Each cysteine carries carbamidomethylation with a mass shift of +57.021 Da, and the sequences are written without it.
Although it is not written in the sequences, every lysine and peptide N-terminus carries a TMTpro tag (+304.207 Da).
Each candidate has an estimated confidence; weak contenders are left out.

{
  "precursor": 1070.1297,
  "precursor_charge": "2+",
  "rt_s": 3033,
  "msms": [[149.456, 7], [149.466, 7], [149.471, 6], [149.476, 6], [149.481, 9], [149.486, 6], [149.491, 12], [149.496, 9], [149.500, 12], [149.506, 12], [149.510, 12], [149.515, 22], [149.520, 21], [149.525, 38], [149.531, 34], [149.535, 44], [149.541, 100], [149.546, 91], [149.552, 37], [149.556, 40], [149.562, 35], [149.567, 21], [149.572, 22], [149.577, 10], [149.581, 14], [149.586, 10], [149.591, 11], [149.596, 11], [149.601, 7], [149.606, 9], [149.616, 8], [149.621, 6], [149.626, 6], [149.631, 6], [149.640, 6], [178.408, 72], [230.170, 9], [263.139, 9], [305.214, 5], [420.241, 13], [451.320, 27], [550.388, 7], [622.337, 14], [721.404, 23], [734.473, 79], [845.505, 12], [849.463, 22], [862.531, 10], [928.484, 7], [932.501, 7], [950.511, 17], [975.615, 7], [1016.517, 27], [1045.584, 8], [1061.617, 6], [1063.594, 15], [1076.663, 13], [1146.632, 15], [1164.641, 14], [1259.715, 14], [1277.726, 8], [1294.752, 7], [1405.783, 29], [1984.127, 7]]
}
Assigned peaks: 305.214 is cleaved tag | 420.241 is b1+ | 451.320 is y1+ | 550.388 is y2+ | 622.337 is b3+ | 721.404 is b4+ | 734.473 is y4+ | 845.505 is y5-NH3+ | 849.463 is b5+ | 862.531 is y5+ | 932.501 is b6-H2O+ | 950.511 is b6+ | 975.615 is y6+ | 1045.584 is b7-H2O+ | 1061.617 is prec-NH3++ | 1063.594 is b7+ | 1076.663 is y7+ | 1146.632 is b8-H2O+ | 1164.641 is b8+ | 1259.715 is b9-H2O+ | 1277.726 is b9+ | 1405.783 is b10+
Best hit: DTTVQTLTLQPSVK
Match confidence: 99%
Not ruled out: none
Molecular formula: C82[13C]14H165N19[15N]4O30
Bond coverage: 11 of 13
Order not shown by the fragments: P11-S12

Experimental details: Species: Homo sapiens. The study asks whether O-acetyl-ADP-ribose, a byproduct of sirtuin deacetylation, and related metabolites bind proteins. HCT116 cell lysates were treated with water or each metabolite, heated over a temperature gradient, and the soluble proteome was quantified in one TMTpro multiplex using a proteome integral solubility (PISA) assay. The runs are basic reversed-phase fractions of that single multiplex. Recorded for this sample: strain: HCT116; material: cell lysate; extract: soluble fraction after 48-58 °C heat gradient; multiplexed treatments: water control, O-acetyl-ADP-ribose, ADP-ribose, nicotinamide, NAD, AMP (1 mM each). The protease used was trypsin. MS/MS on Orbitrap Fusion Lumos, fragmentation by HCD.